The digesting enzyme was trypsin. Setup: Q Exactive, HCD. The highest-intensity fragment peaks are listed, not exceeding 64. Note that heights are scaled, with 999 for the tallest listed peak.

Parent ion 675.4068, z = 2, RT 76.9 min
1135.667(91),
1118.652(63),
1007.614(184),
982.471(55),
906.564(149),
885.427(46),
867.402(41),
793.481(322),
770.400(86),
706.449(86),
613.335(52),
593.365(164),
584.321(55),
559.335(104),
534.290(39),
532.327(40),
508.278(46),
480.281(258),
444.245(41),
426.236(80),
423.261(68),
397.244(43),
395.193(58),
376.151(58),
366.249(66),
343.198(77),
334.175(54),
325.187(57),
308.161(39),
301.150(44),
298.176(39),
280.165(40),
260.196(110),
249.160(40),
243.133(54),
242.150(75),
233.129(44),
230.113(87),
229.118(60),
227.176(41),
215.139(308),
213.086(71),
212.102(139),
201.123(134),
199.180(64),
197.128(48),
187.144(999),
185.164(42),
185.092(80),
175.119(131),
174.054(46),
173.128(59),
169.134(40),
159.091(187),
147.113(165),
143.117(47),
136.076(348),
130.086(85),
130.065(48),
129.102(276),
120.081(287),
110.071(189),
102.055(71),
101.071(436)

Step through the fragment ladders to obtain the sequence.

The precursor ion (m/z 675.4068, charge 2+) has a neutral mass of 1348.799 Da.

y fragments, read from the C-terminus, starting with one water and one proton (19.018):
y1 147.113: +128.095 = K
y2 260.196: +113.083 = L/I
y3 423.261: +163.065 = Y
y4 480.281: +57.020 = G
y5 593.365: +113.084 = L/I
y6 706.449: +113.084 = L/I
y7 793.481: +87.032 = S
y8 906.564: +113.083 = L/I
y9 1007.614: +101.050 = T
y10 1135.667: +128.053 = Q
Gap from the last y ion to MH+: 214.14 = a mass that would fit L/I + T

Reading from the N-terminal end, the b series starts at a proton (1.007):
b2 215.139: +214.132 = a mass that would fit L/I + T
b3 343.198: +128.059 = Q
b4 444.245: +101.047 = T

Partial sequence: <214.132>QTLSLLGYLK. Read L as L or I.

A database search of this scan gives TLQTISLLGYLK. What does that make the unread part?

Gap 214.132 -> TL (214.132)
Whole peptide: calculated 1348.797 Da, measured 1348.799.

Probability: 99%
Fragment annotation: imm Q (101.071), y1-H2O (129.102), y1-NH3 (130.086), imm Y (136.076), y1 (147.113), internal IS-CO (173.128), a2 (187.144), b2-H2O (197.128), internal LL-CO (199.180), internal IS (201.123), internal QT-H2O (212.102), b2 (215.139), internal LL (227.176), internal QT (230.113), internal LQ (242.150), y2 (260.196), b3-H2O (325.187), internal LGY (334.175), b3 (343.198), y7^2 (397.244), y3 (423.261), b4-H2O (426.236), b4 (444.245), y4 (480.281), y10-H2O^2 (559.335), y5 (593.365), y6 (706.449), y7 (793.481), y8 (906.564), y9 (1007.614), y10-NH3 (1118.652), y10 (1135.667)